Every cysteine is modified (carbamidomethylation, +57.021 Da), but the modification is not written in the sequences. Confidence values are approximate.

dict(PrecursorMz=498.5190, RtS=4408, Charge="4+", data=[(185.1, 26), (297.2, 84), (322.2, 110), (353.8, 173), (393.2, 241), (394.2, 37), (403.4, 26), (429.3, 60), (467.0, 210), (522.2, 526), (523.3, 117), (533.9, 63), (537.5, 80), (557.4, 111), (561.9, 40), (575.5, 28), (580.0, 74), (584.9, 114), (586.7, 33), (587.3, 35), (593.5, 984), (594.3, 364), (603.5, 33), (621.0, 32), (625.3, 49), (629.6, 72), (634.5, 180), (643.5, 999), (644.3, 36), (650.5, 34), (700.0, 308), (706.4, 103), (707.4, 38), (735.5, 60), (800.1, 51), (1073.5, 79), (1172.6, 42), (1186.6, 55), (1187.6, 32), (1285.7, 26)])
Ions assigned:
322.2  y2 +FR
393.2  y3 +A
522.2  y4 +E
297.2  y5 2+ +A
706.4  y6 +I
353.8  y6 2+
403.4  y7 2+ +V
1073.5  b10
537.5  b10 2+
1186.6  b11 +L
1285.7  b12 +V
643.5  b12 2+
700.0  b13 2+ +I
735.5  b14 2+ +A
800.1  b15 2+ +E
584.9  b11-H2O 2+
634.5  b12-H2O 2+
593.5  b11 2+ or y5
394.2  y3 13C
523.3  y4 13C
707.4  y6 13C
1187.6  b11 13C
Candidate: YTSALTHDAILVIAEAFR
Confidence: probable, 90%
Not ruled out: none close
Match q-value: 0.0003; Stretches of unproven order: Y1-I10, F17-R18

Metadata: The study covers Mus musculus and Rattus norvegicus. Peptides were produced with trypsin as the protease. Fragmentation used: CID. Expect fragment mass errors of up to 0.5 m/z.